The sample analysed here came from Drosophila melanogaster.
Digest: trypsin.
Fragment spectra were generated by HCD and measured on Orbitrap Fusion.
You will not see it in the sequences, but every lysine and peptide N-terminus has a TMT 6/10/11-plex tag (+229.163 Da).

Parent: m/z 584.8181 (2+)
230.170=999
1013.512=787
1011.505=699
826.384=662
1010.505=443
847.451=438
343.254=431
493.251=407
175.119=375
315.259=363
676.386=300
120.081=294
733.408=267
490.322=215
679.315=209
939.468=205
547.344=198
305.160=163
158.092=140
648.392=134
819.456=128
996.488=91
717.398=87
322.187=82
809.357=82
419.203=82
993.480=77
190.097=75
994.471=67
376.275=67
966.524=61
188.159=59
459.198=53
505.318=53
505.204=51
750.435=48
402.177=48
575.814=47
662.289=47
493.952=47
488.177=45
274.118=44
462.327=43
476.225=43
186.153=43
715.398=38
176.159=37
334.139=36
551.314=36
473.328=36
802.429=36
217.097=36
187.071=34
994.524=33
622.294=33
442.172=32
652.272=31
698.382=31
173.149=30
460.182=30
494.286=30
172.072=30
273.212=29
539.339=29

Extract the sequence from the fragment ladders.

The precursor ion (m/z 584.8181, charge 2+) has a neutral mass of 1167.622 Da.

The y ladder begins at 19.018 (water plus a proton) and is read from the C-terminus:
y1 175.119: +156.101 = R
y2 322.187: +147.068 = F
y4 493.251: +171.064 = maybe G + N; order not shown
y5 622.294: +129.043 = E
y6 679.315: +57.021 = G
y7 826.384: +147.069 = F
What is left from the last y ion to MH+: 342.24 = L/I with the terminal +229.16

b-ion series, N-terminus onward, starting at 1.007 (a proton):
b1 343.254: +342.247 = L/I with the terminal +229.16
b2 490.322: +147.068 = F
b3 547.344: +57.022 = G
b4 676.386: +129.042 = E
b5 733.408: +57.022 = G
b6 847.451: +114.043 = N
b7 994.524: +147.073 = F
The last b ion falls 156.09 short of MH+ minus water, which corresponds to R

The match is IFGEGNFR (calculated mass 1167.624 Da). The ladders do not distinguish L from I.

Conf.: very high
What each peak is:
230.170: tag ion
826.384: y7
847.451: b6
343.254: b1
493.251: y4
175.119: y1
315.259: a1
676.386: b4
120.081: imm. F
733.408: b5
490.322: b2
679.315: y6
547.344: b3
305.160: y2-NH3
158.092: y1-NH3
648.392: a4
819.456: a6
322.187: y2
809.357: y7-NH3
419.203: y3-NH3
966.524: a7
575.814: precursor-H2O++
662.289: y6-NH3
462.327: a2
476.225: y4-NH3
715.398: b5-H2O
334.139: internal FGE
187.071: internal GE
994.524: b7
622.294: y5
172.072: internal GN